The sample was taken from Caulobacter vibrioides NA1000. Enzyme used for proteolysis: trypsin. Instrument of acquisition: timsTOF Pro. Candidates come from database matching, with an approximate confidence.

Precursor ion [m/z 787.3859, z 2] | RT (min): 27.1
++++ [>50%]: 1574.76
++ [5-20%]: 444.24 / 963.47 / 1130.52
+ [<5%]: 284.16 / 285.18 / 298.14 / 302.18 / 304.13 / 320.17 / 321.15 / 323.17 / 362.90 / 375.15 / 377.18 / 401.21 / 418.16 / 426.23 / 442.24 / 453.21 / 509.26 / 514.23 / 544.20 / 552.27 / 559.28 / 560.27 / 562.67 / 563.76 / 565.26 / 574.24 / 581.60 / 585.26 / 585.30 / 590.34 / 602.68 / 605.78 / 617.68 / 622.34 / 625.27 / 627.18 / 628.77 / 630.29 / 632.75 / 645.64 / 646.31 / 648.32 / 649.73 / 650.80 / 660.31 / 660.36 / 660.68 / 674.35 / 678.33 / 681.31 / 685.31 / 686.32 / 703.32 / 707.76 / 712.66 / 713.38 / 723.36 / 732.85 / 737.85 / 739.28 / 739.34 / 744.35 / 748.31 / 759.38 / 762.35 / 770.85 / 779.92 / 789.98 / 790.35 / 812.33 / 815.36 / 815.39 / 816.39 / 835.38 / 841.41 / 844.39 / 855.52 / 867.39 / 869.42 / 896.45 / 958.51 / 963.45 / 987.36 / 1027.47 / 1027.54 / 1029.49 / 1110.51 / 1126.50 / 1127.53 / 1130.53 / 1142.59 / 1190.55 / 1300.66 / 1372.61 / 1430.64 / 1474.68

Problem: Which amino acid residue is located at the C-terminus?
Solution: K (lysine).

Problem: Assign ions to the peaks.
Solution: y4 = 444.24; y5 = 559.28; y6 = 646.31; y7 = 759.38; y8 = 896.45; y9 = 1027.47; y10 = 1190.55; y13 = 1474.68; y13++ = 737.85; b6 = 678.33; b7 = 815.39; b10 = 1130.53; y4-H2O = 426.23; y11-H2O++ = 650.80; b6-H2O = 660.31; b11-NH3++ = 605.78

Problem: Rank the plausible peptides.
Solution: VGVQYMHISDPAEK, 0.99